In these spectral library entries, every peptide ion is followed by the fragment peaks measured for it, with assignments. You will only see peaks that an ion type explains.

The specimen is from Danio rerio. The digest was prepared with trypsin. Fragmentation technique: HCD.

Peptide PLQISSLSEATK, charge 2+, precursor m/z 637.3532
147.113 15 y1
183.150 100 a2
211.145 49 b2
230.150 7 y2-H2O
248.161 34 y2
319.198 13 y3
339.204 72 b3
448.242 9 y4
452.288 8 b4
523.281 17 y10-H2O^2
535.273 23 y5
648.358 13 y6
735.390 23 y7
822.422 87 y8
935.508 64 y9
1045.559 8 y10-H2O
1046.541 28 y10-NH3
1063.566 49 y10
1176.652 19 y11
Probability: 0.99

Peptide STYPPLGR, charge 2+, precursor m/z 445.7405
136.076 100 immonium Y
161.092 11 a2
171.077 8 b2-H2O
175.119 8 y1
189.087 10 b2
221.643 9 y4^2
232.141 2 y2
233.129 8 internal YP-CO
261.124 4 internal YP
270.169 50 y5^2
308.197 1 internal PPL
334.140 6 b3-H2O
345.225 3 y3
424.266 1 y4-H2O
425.251 2 y4-NH3
442.278 49 y4
522.303 5 y5-NH3
539.331 92 y5
702.395 24 y6
Probability: 0.99

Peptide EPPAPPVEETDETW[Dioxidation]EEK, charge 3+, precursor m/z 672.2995
159.092 18 immonium W
169.097 30 internal PA
199.108 27 a2
209.093 100 b2-H2O
213.088 16 internal ET-H2O
217.083 25 internal TD
227.104 13 b2
231.098 19 internal ET
241.083 14 internal EE-H2O
245.077 23 internal DE
258.145 34 y2-H2O
259.093 18 internal EE
266.151 13 internal PPA
276.155 39 y2
294.182 55 internal PPV
306.145 86 b3-H2O
377.182 36 b4-H2O
387.188 37 y3-H2O
395.194 25 b4
405.198 23 y3
423.225 67 internal PPVE
474.238 15 b5-H2O
492.246 46 b5
552.267 51 internal PPVEE
591.314 19 internal PAPPVE
605.257 22 y4-H2O
623.269 15 y4
688.368 38 b7
724.320 26 y5
801.846 30 y13-H2O^2
810.852 27 y13^2
817.415 36 b8
853.360 27 y6
946.453 15 b9
968.384 41 y7
1069.433 25 y8
1309.512 12 y10-H2O
Probability: 0.90